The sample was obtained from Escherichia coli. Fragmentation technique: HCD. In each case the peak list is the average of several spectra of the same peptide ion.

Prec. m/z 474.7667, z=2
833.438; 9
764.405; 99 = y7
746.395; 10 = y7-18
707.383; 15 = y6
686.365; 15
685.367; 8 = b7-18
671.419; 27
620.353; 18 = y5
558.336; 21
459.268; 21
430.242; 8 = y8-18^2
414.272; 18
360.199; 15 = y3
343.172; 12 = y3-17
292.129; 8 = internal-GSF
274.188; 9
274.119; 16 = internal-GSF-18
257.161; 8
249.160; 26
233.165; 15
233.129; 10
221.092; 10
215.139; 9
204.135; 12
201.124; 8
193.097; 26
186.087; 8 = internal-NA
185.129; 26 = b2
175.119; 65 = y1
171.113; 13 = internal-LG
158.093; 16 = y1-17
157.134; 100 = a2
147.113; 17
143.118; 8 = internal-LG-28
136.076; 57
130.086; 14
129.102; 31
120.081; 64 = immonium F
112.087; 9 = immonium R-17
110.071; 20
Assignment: ALGSFINAR
Confidence in the match: confident
Not ruled out: none in contention
Modified residues: none | Chemical formula: C42H69N13O12 | Calculated monoisotopic mass: 947.5189 Da | Matched intensity: 58% | Bonds covered: 5 of 8 | Source protein: UDP-N-acetylmuramate--L-alanyl-gamma-D-glutamyl-meso-2,6-diaminoheptandioate ligase (mpl, P37773) | Position in protein: 304-312 | Taxon: Escherichia coli | Residues whose order the peaks leave open: A1-L2, F5-I6, N7-A8